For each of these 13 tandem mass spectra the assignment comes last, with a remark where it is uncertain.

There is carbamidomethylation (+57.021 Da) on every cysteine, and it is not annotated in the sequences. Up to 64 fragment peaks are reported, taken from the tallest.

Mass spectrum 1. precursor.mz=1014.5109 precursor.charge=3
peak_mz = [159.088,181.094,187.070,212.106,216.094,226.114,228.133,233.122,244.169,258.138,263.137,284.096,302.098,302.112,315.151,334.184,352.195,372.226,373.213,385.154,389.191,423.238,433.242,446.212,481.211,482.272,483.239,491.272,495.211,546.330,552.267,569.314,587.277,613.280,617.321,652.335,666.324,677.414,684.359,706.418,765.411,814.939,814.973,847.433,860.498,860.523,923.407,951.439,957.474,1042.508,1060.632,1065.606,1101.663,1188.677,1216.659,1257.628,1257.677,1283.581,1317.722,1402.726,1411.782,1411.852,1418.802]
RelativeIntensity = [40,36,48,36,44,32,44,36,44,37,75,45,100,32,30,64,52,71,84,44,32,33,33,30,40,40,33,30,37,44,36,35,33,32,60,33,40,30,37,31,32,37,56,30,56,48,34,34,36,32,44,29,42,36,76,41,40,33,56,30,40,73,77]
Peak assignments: none
Match: no peptide assigned

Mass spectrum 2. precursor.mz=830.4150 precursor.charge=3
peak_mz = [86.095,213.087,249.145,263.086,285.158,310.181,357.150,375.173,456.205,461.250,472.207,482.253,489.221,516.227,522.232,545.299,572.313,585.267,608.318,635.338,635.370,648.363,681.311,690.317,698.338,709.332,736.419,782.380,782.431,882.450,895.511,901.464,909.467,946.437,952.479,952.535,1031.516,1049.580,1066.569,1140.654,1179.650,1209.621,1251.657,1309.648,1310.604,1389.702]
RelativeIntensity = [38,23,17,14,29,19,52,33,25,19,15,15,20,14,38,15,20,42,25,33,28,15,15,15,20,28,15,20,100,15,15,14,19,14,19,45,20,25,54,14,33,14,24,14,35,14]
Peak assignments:
  1066.569 y(9)
  952.535 y(8)
  86.095 imm. L/I
  522.232 b(5)-H2O
  1310.604 b(12)
  375.173 b(4)-H2O
  1179.650 y(10)
  635.338 y(5)
  285.158 internal ING
  310.181 y(2)
  882.450 y(16)^2
  895.511 y(7)
Match: SGTFFWPGSDVEINGIFPDIYK
Assignment confidence: toss-up
Alternatives: none

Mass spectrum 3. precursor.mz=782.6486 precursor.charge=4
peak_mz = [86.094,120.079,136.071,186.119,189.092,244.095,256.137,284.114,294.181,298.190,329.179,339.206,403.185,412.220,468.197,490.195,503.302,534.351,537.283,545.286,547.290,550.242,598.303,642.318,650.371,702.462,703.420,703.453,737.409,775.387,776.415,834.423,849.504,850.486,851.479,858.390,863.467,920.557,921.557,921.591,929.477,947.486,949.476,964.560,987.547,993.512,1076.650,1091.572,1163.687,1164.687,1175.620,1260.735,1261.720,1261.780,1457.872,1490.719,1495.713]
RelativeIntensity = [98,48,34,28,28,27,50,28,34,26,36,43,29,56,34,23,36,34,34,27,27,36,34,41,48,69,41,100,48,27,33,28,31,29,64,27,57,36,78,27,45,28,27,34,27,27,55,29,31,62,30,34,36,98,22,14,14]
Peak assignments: none
Match: no confident match

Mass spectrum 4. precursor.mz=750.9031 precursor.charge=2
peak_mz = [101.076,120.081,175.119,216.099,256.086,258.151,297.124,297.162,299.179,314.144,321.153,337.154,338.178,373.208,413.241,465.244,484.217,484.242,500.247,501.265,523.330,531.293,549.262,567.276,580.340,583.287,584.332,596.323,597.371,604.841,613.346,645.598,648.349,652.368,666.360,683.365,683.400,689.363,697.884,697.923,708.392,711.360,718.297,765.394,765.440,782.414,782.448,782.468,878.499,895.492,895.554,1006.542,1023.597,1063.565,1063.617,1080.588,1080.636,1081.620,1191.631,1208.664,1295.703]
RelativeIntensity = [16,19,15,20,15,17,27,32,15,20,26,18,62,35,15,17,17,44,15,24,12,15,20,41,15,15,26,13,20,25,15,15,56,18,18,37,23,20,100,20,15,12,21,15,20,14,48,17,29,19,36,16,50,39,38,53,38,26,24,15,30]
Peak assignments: none
Match: unknown

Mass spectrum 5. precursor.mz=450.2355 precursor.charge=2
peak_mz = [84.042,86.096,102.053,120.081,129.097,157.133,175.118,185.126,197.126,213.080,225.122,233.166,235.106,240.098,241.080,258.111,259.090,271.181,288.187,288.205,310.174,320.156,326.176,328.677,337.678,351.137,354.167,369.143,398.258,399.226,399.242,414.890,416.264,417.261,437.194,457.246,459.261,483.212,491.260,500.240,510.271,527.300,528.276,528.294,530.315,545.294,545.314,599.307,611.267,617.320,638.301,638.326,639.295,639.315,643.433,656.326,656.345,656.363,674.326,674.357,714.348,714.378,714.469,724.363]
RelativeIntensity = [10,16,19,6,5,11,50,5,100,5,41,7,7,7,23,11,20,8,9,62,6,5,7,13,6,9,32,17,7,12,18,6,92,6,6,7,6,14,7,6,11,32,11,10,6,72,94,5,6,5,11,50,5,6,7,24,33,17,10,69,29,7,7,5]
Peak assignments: none
Match: none found

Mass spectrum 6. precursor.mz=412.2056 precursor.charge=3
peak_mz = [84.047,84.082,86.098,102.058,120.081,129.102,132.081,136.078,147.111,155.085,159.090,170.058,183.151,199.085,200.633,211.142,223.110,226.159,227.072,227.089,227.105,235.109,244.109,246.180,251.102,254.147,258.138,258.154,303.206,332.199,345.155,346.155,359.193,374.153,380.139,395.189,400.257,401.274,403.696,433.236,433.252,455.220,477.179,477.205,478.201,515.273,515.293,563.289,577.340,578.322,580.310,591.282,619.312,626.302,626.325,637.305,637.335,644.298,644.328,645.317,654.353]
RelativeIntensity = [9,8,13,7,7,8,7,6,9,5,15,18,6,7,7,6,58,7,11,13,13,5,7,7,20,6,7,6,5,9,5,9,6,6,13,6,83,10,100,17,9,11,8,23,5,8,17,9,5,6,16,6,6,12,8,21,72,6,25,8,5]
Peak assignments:
  400.257 y(4)
  223.110 a(2)
  644.328 y(6)
  477.205 b(4)
  251.102 b(2)
  86.098 imm. L/I
  380.139 b(3)
  147.111 y(1)
  129.102 y(1)-H2O
  515.273 y(5)
  626.325 y(6)-H2O
  200.633 y(4)^2
  246.180 y(2)
  136.078 imm. Y
  303.206 y(3)
Match: SYEPLEDPGVK selected as M+1
Assignment confidence: very likely
Alternatives: none
PTMs: none | Bond coverage: 9 of 10

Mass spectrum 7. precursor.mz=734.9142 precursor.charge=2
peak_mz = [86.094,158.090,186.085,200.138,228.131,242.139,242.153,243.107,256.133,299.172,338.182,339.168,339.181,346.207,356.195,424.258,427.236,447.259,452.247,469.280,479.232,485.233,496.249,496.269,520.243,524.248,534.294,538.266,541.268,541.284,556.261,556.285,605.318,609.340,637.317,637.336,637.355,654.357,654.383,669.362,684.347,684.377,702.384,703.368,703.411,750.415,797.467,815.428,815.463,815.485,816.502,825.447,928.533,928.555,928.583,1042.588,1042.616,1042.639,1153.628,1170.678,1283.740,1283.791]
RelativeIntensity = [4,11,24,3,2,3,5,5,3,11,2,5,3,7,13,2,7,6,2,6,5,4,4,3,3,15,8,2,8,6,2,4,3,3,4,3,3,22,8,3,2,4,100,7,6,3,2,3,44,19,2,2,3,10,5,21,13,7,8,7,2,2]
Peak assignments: none
Match: unassigned

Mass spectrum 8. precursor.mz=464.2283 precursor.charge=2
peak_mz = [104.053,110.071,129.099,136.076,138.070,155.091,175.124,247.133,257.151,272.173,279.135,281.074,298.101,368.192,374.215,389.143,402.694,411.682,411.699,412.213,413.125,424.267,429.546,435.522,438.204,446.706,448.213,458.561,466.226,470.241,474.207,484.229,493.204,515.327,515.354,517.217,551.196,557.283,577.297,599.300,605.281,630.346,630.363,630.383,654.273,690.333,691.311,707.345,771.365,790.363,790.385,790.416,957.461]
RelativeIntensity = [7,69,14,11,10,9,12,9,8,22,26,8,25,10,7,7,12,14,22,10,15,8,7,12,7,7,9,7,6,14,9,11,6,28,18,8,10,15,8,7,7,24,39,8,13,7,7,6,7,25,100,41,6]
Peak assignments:
  790.385 y(6)
  110.071 imm. H
  630.363 y(5)
  515.327 y(4)
  298.101 b(2)
  413.125 b(3)
  654.273 b(5)
Match: HCDLQVR
Assignment confidence: toss-up
Alternatives: HCDNLLR [long shot]

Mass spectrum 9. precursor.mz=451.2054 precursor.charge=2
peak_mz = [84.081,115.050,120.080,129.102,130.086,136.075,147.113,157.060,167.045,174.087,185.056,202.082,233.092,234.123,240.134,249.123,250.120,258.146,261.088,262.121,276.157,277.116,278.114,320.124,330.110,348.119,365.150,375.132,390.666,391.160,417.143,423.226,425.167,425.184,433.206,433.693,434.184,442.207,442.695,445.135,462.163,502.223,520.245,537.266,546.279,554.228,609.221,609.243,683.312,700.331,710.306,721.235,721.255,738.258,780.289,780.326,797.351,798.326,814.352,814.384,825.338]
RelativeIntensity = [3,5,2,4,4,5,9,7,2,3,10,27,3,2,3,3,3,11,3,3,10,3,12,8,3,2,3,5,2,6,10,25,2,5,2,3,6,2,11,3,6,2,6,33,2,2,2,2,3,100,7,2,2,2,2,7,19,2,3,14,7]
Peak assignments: none
Match: no peptide assigned

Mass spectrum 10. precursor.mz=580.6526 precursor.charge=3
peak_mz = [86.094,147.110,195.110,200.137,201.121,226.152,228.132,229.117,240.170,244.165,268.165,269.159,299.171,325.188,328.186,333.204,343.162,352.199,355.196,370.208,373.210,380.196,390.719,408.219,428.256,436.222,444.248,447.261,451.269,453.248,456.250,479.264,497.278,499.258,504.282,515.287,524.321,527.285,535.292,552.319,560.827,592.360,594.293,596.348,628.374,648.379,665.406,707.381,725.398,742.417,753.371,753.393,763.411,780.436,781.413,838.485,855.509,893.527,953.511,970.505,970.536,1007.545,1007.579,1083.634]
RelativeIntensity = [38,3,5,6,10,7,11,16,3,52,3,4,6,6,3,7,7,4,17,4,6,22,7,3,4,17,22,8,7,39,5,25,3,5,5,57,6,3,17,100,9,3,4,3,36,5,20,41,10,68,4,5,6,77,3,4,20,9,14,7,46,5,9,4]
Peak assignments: none
Match: not identified

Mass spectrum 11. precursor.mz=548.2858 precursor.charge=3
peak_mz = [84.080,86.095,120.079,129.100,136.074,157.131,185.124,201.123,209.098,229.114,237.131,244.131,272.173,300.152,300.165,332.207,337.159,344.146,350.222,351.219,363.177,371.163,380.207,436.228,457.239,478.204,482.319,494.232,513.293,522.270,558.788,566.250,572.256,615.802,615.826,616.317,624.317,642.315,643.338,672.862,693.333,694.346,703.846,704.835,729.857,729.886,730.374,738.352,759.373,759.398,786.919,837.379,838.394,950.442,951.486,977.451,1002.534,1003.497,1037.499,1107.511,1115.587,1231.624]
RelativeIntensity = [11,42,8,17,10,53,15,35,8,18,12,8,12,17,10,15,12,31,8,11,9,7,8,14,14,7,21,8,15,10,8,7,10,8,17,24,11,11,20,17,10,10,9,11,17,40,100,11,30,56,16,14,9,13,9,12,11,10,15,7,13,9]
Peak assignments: none
Match: no reliable match

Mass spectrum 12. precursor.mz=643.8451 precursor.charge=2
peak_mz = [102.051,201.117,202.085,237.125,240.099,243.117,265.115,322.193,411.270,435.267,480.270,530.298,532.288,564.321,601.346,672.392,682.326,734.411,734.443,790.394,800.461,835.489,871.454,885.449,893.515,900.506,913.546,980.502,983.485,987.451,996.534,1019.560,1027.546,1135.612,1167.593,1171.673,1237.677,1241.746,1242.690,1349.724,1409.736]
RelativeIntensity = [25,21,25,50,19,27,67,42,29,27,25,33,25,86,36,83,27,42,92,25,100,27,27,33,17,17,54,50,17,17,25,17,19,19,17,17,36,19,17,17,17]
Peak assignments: none
Match: unassigned

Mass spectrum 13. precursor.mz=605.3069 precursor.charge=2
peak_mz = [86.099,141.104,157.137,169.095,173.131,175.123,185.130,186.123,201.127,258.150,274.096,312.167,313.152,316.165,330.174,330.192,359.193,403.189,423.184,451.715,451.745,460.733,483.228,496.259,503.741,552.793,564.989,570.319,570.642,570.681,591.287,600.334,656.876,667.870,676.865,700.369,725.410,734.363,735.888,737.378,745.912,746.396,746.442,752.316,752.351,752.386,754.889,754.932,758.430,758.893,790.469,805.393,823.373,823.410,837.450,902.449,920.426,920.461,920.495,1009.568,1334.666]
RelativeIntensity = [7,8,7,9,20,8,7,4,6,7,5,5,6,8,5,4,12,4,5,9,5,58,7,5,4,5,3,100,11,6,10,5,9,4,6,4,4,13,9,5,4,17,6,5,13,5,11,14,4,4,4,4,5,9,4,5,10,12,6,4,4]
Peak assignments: none
Match: no peptide assigned

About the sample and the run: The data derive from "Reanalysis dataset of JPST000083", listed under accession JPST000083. In terms of species, the sample is from Homo sapiens. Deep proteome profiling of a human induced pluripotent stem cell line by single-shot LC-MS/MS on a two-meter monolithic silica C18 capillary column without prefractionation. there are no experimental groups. iPSC protein digest analysed without prefractionation on a two-meter monolithic silica C18 capillary column coupled to a TripleTOF 5600; data searched with ProteinPilot, X!Tandem and Comet against UniProt/Swiss-Prot human. The protease used was trypsin. Measurements were performed with TripleTOF 5600 as the instrument.